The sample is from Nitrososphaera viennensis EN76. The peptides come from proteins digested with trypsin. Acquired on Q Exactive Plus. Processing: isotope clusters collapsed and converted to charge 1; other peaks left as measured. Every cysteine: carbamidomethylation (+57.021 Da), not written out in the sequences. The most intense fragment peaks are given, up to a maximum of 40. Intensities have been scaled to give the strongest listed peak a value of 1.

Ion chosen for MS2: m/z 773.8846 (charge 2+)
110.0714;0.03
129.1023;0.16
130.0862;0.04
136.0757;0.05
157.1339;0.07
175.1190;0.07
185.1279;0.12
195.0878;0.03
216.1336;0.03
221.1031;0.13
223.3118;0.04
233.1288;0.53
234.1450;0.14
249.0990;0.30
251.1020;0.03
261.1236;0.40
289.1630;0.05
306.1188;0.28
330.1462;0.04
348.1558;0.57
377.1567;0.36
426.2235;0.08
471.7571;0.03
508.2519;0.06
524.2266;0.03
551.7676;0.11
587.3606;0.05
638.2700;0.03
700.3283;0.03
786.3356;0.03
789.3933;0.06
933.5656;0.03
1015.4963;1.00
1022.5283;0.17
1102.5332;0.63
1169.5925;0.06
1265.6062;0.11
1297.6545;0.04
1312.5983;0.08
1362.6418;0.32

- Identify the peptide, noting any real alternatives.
  LAPYSPESYLHNR
Certainty: 99%
Close rivals: none close

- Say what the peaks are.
  110.0714 is H immonium, 136.0757 is Y immonium, 157.1339 is a2, 175.1190 is y1, 185.1279 is b2, 233.1288 is PY-CO internal, 251.1020 is YS internal, 261.1236 is PY internal, 289.1630 is y2, 330.1462 is PYS-H2O internal, 348.1558 is PYS internal, 426.2235 is y3, 508.2519 is y8^2, 551.7676 is y9^2, 789.3933 is y6, 1015.4963 is y8, 1102.5332 is y9, 1265.6062 is y10, 1362.6418 is y11

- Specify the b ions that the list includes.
  b2.